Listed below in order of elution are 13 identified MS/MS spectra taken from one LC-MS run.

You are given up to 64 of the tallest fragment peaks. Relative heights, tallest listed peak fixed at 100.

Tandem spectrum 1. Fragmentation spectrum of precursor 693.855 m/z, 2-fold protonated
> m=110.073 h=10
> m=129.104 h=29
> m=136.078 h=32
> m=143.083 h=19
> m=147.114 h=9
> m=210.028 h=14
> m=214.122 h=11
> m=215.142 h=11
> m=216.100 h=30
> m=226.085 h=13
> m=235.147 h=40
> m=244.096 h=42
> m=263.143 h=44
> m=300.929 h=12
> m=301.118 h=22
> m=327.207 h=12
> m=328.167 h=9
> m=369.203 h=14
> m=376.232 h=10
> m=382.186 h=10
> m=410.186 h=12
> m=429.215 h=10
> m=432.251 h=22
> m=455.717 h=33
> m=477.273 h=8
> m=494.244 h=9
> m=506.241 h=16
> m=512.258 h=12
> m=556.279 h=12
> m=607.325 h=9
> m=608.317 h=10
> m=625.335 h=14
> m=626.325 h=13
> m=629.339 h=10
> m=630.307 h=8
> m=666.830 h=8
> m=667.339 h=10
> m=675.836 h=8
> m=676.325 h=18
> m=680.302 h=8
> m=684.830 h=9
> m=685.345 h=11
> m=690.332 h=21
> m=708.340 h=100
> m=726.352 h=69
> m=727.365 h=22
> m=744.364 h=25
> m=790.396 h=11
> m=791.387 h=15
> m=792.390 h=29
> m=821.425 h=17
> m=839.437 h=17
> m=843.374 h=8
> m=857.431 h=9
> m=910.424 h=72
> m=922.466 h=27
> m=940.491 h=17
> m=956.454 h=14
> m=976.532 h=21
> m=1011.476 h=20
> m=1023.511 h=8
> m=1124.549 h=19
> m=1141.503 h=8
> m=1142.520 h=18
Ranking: {"YVLTPNSQDHGR": "very likely"}
Chemical formula: C59H91N19O20; Intensity explained: 27%; Backbone bonds with an ion: 4 of 11; Protein match: YfhO family protein (KII88_02300, A0AB35FYG7); Protein positions: 551-562; Order not fixed by the main ion series: Y1-V2, P5-D9, H10-R12
Fragment matches:
H immonium 110.073
Y immonium 136.078
a2 235.147
b2 263.143
y3 369.203
b3 376.232
y8^2+ 455.717
b4 477.273
y9^2+ 506.241
p-NH3^2+ 685.345
y8 910.424
y9 1011.476
y10 1124.549

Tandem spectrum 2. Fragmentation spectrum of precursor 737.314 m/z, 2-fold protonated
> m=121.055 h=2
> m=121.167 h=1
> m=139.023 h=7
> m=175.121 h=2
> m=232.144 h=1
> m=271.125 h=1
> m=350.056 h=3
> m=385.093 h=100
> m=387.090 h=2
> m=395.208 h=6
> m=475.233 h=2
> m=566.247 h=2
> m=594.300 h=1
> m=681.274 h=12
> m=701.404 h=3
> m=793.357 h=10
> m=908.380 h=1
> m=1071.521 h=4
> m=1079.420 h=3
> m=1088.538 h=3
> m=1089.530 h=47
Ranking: {"MRYDDPEGDYGR": "very likely"}
Chemical formula: C61H88N18O23S; Intensity explained: 18%; Backbone bonds with an ion: 5 of 11; Order not fixed by the main ion series: M1-D4, P6-D9
Fragment matches:
y1 175.121
y2 232.144
b2-NH3 271.125
y3 395.208
b4 566.247
b5 681.274
y7 793.357
y8 908.380
b9 1079.420

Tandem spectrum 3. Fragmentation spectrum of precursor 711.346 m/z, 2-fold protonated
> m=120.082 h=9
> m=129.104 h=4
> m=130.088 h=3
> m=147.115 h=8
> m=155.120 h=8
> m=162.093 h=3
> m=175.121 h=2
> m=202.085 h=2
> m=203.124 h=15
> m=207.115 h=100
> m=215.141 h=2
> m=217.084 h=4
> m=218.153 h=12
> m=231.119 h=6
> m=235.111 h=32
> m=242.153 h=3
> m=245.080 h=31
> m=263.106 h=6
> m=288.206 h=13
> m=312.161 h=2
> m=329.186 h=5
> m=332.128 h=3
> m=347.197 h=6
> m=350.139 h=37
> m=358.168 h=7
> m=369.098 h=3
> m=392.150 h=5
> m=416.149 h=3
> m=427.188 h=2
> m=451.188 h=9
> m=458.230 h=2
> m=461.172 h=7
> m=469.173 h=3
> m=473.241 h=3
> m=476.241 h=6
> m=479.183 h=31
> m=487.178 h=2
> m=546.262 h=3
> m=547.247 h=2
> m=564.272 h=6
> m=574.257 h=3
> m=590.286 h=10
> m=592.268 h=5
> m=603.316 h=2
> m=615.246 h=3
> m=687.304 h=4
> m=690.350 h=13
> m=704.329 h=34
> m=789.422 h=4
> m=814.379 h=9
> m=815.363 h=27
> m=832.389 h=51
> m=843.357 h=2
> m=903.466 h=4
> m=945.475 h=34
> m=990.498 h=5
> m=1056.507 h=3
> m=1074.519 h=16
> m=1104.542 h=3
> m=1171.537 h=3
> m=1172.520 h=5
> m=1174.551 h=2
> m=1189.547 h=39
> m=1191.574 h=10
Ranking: {"VMSNSNVSEADIR": "very likely"}
Chemical formula: C56H96N18O23S; Intensity explained: 11%; Backbone bonds with an ion: 9 of 12; Protein match: Ribonuclease J (rnj, A0AB35G180); Protein positions: 520-532; Order not fixed by the main ion series: V1-M2, E9-D11
Fragment matches:
y1 175.121
a2 203.124
b2 231.119
y2 288.206
y5 603.316
y6 690.350
y7 789.422
y8 903.466
y9 990.498
y10 1104.542
y11-NH3 1174.551
y11 1191.574
Another precursor seems to contribute: SFDEIQNNEEAK, 2+, precursor 712.33. Ions: y1 147.115, y2 218.153, b2 235.111, y3 347.197, b3 350.139, y4 476.241, b4 479.183, y5 590.286, b5 592.268, y6 704.329, y7 832.389, y8 945.475, y9 1074.519, y10 1189.547

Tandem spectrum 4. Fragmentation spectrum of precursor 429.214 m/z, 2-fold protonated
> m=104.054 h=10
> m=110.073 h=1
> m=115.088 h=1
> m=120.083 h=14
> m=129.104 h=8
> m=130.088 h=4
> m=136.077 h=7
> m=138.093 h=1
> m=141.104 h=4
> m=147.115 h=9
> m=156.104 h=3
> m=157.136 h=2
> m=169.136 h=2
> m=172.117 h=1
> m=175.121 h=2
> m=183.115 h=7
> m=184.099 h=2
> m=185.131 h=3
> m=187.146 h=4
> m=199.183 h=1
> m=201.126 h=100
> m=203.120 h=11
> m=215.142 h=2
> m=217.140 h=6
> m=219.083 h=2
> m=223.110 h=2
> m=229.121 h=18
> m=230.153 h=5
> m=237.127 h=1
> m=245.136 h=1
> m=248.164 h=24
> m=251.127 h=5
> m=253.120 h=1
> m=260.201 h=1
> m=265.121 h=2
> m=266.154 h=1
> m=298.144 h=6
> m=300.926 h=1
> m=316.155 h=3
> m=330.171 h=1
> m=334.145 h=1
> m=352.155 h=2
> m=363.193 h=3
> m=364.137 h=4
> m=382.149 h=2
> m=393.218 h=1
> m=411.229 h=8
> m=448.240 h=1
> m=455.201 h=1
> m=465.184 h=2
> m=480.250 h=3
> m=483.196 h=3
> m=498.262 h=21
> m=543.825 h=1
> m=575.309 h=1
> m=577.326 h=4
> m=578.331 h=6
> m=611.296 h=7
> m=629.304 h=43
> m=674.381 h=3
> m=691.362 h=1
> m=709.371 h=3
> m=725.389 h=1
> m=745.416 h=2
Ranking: {"DLMSYTK": "very likely"}
Chemical formula: C37H60N8O13S; Intensity explained: 72%; Backbone bonds with an ion: 5 of 6; Order not fixed by the main ion series: D1-L2
Fragment matches:
M immonium 104.054
y1-H2O 129.104
y1-NH3 130.088
Y immonium 136.077
y1 147.115
a2 201.126
int(LM-CO) 217.140
int(MS) 219.083
b2 229.121
y2-H2O 230.153
int(YT-CO) 237.127
int(LM) 245.136
y2 248.164
int(YT) 265.121
int(SYT-H2O) 334.145
int(SYT) 352.155
int(MSY-H2O) 364.137
int(MSY) 382.149
y3-H2O 393.218
y3 411.229
y4-H2O 480.250
int(MSYT) 483.196
y4 498.262
y5-H2O 611.296
y5 629.304

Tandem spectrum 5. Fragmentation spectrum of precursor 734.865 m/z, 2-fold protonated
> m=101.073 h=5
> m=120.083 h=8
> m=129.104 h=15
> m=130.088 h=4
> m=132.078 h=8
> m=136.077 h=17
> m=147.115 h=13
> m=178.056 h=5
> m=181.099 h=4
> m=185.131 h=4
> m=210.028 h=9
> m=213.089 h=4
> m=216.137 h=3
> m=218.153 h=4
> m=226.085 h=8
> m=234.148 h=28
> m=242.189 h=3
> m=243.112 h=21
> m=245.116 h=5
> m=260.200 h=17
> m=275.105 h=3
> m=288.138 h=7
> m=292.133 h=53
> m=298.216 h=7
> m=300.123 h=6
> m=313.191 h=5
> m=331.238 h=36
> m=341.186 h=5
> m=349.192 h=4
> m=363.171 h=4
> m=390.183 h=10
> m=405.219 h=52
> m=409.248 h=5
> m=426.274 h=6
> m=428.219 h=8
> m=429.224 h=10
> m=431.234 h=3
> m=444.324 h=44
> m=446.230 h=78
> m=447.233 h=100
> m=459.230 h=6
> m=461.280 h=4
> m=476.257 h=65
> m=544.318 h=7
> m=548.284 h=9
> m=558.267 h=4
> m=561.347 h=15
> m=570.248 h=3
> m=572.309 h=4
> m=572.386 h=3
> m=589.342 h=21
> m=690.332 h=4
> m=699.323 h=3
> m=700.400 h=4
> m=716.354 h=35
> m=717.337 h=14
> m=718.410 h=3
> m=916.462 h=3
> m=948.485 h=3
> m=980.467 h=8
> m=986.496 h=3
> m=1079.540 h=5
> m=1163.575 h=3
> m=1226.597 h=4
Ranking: {"NQFVDM[Oxidation]QAAVMAK": "very likely"}
Chemical formula: C62H101N17O20S2; Intensity explained: 13%; Backbone bonds with an ion: 6 of 12; Protein match: diphosphomevalonate decarboxylase (mvaD, A0AB35FZ18); Protein positions: 205-217; Order not fixed by the main ion series: N1-Q2, D5-V10
Fragment matches:
Q immonium 101.073
F immonium 120.083
y1-H2O 129.104
y1-NH3 130.088
y1 147.115
y2 218.153
b2-NH3 226.085
b2 243.112
y3 349.192
b3 390.183
y4-NH3 431.234
y9-CH4SO 916.462
y9 980.467
y10 1079.540
y11 1226.597

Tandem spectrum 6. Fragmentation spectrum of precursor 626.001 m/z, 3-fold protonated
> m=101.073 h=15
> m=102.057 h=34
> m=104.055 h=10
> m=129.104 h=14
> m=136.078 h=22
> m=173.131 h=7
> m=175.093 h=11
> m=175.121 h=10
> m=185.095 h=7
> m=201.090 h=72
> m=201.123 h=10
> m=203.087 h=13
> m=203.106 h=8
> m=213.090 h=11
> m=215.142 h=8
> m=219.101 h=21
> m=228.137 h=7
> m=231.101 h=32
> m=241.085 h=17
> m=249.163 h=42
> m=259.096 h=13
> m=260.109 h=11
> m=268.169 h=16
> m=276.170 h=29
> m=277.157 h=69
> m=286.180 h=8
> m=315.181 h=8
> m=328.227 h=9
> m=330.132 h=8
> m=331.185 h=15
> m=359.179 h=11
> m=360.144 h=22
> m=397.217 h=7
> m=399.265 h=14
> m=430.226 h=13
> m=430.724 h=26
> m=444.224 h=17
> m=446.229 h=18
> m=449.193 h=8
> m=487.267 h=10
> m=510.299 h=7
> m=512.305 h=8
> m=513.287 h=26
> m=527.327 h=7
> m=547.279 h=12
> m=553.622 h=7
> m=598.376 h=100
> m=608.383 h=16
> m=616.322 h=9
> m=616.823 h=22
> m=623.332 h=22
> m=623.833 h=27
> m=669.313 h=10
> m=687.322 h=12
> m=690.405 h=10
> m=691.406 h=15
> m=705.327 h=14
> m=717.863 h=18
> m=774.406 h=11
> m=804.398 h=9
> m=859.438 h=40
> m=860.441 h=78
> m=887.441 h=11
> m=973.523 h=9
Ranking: {"LSQIFVDKFNHTPSDK": "very likely"}
Chemical formula: C85H130N22O26; Intensity explained: 10%; Backbone bonds with an ion: 6 of 15; Protein match: Galactokinase (galK, A0ABS7V2A1); Protein positions: 8-23; Order not fixed by the main ion series: L1-S2, F5-H11, S14-K16
Fragment matches:
Q immonium 101.073
y1-H2O 129.104
a2 173.131
y3^2+ 175.093
b2 201.123
y4 446.229
y5 547.279
y12^2+ 717.863
y13^2+ 774.406

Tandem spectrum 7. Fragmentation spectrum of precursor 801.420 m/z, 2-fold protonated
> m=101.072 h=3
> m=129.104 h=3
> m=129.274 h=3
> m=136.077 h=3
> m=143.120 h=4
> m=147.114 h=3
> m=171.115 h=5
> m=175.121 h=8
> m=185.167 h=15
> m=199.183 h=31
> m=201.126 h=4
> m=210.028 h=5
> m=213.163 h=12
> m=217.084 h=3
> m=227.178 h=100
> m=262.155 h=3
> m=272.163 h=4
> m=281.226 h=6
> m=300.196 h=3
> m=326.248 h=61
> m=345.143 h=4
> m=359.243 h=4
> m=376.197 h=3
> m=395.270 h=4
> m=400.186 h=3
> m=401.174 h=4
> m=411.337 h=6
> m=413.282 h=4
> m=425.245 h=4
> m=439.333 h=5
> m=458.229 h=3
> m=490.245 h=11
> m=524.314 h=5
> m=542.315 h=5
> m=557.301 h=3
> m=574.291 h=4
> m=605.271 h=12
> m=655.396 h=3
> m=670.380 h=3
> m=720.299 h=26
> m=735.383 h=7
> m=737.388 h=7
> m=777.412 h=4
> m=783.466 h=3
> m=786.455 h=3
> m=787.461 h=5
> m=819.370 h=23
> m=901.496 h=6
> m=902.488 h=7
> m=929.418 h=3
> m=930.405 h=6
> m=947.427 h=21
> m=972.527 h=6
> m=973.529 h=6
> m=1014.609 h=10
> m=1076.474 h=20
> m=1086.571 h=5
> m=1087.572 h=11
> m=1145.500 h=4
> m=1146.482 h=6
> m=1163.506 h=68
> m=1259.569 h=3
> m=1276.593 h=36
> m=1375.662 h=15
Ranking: {"ILVISEQVDDNNSR": "near certain"}
Chemical formula: C66H112N20O26; Intensity explained: 78%; Backbone bonds with an ion: 12 of 13; Order not fixed by the main ion series: none
Fragment matches:
Q immonium 101.072
y1 175.121
int(LV-CO) 185.167
a2 199.183
int(IS) 201.126
int(LV) 213.163
int(SE) 217.084
b2 227.178
y2 262.155
int(VIS) 300.196
b3 326.248
int(SEQ) 345.143
y3 376.197
a4 411.337
int(LVIS) 413.282
b4 439.333
int(ISEQ) 458.229
y4 490.245
y5 605.271
y6 720.299
b7 783.466
y7 819.370
y8-H2O 929.418
y8-NH3 930.405
y8 947.427
y9 1076.474
y10-H2O 1145.500
y10-NH3 1146.482
y10 1163.506
y11-NH3 1259.569
y11 1276.593
y12 1375.662

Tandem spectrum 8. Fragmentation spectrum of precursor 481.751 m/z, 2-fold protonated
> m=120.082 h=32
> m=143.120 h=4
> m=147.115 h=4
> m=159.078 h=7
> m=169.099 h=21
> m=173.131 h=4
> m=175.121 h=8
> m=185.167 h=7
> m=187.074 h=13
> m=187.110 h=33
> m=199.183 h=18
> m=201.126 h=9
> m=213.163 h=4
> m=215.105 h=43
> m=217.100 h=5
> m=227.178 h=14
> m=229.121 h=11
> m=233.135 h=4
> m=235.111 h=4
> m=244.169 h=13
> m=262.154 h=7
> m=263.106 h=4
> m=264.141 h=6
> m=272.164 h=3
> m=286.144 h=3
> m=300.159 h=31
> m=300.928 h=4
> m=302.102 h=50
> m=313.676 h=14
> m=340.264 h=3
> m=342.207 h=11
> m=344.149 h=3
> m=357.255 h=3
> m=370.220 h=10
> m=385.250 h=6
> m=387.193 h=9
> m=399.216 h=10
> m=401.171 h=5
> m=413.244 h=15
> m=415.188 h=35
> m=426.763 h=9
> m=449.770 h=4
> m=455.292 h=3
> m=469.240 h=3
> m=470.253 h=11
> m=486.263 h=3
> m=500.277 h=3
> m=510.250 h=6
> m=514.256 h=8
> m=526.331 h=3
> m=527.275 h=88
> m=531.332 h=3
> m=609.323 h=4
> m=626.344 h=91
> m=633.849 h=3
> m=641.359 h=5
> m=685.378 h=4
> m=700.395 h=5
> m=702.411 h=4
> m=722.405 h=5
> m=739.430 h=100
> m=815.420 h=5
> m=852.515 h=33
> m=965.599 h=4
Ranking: {"FDDIDLPK": "very likely"}
Chemical formula: C44H67N9O15; Intensity explained: 9%; Backbone bonds with an ion: 5 of 7; Order not fixed by the main ion series: D3-D5
Fragment matches:
F immonium 120.082
y1 147.115
a2 235.111
y2 244.169
b2 263.106
y3 357.255
y7-H2O^2+ 399.216
y6 700.395
y7 815.420

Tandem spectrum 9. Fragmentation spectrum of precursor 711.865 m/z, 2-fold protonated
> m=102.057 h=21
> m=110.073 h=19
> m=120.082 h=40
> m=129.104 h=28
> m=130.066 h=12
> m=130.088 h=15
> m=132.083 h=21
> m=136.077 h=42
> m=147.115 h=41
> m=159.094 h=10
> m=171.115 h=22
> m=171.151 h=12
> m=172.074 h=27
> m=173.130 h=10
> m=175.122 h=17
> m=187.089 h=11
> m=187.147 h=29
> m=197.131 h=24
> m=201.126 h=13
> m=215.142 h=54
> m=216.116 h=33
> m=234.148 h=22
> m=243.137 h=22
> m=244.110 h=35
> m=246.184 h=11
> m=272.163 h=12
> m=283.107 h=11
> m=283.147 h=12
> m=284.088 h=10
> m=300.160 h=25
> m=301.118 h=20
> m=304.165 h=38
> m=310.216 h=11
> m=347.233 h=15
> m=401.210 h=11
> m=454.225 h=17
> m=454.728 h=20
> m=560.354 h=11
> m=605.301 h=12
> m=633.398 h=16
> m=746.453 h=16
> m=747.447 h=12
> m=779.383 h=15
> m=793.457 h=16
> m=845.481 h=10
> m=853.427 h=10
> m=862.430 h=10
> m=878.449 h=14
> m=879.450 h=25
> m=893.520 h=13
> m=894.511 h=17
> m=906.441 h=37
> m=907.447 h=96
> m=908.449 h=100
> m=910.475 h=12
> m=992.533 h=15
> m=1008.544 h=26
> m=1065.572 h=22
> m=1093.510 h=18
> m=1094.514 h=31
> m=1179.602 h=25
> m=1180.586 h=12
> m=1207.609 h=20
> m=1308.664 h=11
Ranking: {"GWNGTNGTFELVK": "near certain"}
Chemical formula: C64H95N17O20; Intensity explained: 23%; Backbone bonds with an ion: 6 of 12; Protein match: Peptide ABC transporter substrate-binding protein (KIJ07_01285, A0ABS7V110); Protein positions: 217-229; Order not fixed by the main ion series: G1-W2, T5-N6, G7-L11
Fragment matches:
E immonium 102.057
F immonium 120.082
y1-H2O 129.104
y1-NH3 130.088
y1 147.115
W immonium 159.094
a2 216.116
b2 244.110
y2 246.184
y7 793.457
y9 1008.544
y10 1065.572
y11 1179.602

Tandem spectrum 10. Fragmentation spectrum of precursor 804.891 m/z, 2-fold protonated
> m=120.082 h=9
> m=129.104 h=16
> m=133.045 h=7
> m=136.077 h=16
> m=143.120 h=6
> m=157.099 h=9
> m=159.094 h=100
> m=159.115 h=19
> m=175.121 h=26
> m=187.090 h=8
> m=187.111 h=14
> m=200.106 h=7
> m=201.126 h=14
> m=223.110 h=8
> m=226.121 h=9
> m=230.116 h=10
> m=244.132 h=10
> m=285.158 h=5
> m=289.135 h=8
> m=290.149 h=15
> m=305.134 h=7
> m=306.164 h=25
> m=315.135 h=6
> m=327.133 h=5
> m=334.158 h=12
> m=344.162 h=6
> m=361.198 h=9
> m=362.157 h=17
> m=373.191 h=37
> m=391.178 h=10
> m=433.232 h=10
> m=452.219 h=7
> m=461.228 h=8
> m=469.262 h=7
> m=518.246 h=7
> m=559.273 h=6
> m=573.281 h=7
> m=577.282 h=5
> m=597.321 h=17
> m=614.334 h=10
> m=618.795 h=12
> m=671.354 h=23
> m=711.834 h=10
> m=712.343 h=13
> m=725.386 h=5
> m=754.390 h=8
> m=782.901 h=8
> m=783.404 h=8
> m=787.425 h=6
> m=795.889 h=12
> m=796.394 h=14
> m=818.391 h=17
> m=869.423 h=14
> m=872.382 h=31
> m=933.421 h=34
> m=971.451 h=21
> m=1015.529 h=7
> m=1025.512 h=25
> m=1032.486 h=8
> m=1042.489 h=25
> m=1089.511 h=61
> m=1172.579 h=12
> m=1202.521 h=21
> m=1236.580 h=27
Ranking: {"SVWFGVDM[Oxidation]GPQVDR": "near certain"}
Chemical formula: C71H105N19O22S; Intensity explained: 61%; Backbone bonds with an ion: 10 of 13; Order not fixed by the main ion series: S1-V2, P10-V12
Fragment matches:
F immonium 120.082
int(GV-CO) 129.104
int(GV) 157.099
W immonium 159.094
a2 159.115
y1 175.121
b2 187.111
int(PQ) 226.121
y2 290.149
int(WF-CO) 306.164
int(WF) 334.158
b3 373.191
int(WFG) 391.178
int(VWF) 433.232
b5-H2O 559.273
b5 577.282
y5 614.334
y11^2+ 618.795
y6 671.354
y12^2+ 711.834
y7-CH4SO 754.390
y7 818.391
y8-CH4SO 869.423
y8 933.421
y10-CH4SO 1025.512
y9 1032.486
y10 1089.511
y11-CH4SO 1172.579
y11 1236.580

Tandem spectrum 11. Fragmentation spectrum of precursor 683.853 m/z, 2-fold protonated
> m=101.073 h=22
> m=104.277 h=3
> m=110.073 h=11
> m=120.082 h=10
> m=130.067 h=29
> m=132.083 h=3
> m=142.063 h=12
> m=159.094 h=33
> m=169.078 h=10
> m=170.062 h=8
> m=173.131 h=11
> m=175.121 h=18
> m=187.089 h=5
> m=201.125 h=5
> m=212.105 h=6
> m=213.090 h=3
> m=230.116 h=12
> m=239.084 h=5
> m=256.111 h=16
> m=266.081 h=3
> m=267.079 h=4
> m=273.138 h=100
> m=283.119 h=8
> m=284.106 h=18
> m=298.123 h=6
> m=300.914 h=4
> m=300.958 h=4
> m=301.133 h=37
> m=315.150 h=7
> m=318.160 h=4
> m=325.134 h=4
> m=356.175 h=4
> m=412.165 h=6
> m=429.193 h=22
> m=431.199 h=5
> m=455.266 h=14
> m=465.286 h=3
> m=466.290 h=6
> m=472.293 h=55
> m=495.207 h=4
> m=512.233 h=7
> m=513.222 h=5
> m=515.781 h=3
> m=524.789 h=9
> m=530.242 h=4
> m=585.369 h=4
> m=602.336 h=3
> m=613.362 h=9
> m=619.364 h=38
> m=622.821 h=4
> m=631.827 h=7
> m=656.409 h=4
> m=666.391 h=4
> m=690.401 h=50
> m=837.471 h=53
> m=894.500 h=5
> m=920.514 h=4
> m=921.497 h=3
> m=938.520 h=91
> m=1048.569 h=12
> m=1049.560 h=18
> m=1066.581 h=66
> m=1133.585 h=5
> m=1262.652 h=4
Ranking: {"NWQTFAFPTVR": "very likely"}
Chemical formula: C65H91N17O16; Intensity explained: 78%; Backbone bonds with an ion: 7 of 10; Order not fixed by the main ion series: N1-W2, P8-V10
Fragment matches:
Q immonium 101.073
F immonium 120.082
W immonium 159.094
int(TV-CO) 173.131
y1 175.121
int(TV) 201.125
int(QT-H2O) 212.105
int(QT) 230.116
a2 273.138
b2-H2O 283.119
b2-NH3 284.106
b2 301.133
int(WQ) 315.150
b3-NH3 412.165
b3 429.193
y4-NH3 455.266
y4 472.293
b4-H2O 512.233
y9-H2O^2+ 524.789
b4 530.242
y5-NH3 602.336
y5 619.364
y6 690.401
y7 837.471
y8-H2O 920.514
y8-NH3 921.497
y8 938.520
y9-H2O 1048.569
y9-NH3 1049.560
y9 1066.581

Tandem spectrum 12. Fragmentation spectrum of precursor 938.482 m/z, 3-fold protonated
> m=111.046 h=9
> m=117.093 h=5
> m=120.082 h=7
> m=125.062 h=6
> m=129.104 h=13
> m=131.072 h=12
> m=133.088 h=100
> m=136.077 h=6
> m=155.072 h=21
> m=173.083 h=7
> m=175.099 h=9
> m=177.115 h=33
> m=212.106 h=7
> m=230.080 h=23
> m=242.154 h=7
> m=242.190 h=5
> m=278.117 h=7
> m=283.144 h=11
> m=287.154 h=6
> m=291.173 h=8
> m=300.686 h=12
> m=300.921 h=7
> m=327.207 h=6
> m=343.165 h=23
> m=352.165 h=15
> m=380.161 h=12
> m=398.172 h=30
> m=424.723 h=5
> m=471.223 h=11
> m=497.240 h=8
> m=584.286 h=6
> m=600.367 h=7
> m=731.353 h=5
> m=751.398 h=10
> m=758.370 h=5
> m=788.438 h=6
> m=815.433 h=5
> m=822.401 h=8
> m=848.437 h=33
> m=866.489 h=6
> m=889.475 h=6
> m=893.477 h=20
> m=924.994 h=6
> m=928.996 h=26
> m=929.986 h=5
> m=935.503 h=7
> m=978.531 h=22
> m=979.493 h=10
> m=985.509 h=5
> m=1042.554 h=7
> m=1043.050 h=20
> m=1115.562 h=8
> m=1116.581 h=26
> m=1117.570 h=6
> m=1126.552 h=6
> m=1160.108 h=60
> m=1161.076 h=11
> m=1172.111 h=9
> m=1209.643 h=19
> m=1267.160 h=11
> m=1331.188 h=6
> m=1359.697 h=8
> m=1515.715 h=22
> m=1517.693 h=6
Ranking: {"NDLQIM[Oxidation]INVLKPEYFMPVQGEYR": "very likely"}
Chemical formula: C127H197N31O37S2; Intensity explained: 21%; Backbone bonds with an ion: 10 of 22; Order not fixed by the main ion series: N1-D2, N8-L10, P12-Y14, F15-M16, P17-R23
Fragment matches:
F immonium 120.082
Y immonium 136.077
b2 230.080
int(INV) 327.207
b3 343.165
y7^2+ 424.723
b4 471.223
b6 731.353
y13^2+ 822.401
y7 848.437
y16^2+ 985.509
y18^2+ 1115.562
y9 1126.552
y19^2+ 1172.111
y12 1515.715

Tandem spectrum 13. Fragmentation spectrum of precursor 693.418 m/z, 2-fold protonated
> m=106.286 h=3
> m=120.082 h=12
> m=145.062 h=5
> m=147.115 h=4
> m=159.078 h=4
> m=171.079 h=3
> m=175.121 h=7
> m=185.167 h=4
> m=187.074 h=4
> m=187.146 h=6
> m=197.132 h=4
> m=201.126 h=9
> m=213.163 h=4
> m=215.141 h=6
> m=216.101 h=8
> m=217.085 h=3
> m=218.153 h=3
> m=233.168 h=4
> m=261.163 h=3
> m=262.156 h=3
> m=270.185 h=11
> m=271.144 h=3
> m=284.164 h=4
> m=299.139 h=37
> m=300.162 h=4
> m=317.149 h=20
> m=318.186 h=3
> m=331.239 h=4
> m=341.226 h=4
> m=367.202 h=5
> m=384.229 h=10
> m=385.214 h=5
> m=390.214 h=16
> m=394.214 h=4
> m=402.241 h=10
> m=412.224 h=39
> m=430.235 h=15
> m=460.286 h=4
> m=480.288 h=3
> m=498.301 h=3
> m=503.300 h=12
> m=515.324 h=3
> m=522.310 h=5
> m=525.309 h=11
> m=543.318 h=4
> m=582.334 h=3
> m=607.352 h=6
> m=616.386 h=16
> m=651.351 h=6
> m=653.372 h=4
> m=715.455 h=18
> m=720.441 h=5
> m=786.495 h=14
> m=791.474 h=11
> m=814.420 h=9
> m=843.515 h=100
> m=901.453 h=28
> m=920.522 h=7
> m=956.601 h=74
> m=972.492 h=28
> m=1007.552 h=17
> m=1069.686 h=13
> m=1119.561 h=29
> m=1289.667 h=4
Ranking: {"SGATILGAVILGASR": "near certain"}
Chemical formula: C60H108N18O19; Intensity explained: 64%; Backbone bonds with an ion: 12 of 14; Order not fixed by the main ion series: S1-G2, G12-A13
Fragment matches:
b2 145.062
int(AS) 159.078
y1 175.121
int(VI-CO) 185.167
int(TI-CO) 187.146
int(TI-H2O) 197.132
int(VI) 213.163
int(TI) 215.141
b3 216.101
y2 262.156
b4-H2O 299.139
b4 317.149
int(LGAV) 341.226
y4 390.214
a5 402.241
b5-H2O 412.224
b5 430.235
y5 503.300
a6 515.324
b6-H2O 525.309
b6 543.318
b7-H2O 582.334
y6 616.386
b8-H2O 653.372
y7 715.455
y8 786.495
y9 843.515
y10 956.601
y11 1069.686

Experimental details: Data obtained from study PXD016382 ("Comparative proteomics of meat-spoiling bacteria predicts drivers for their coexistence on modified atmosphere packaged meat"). Proteolysis: trypsin. Mass spectrometer Q Exactive HF-X, fragmentation HCD.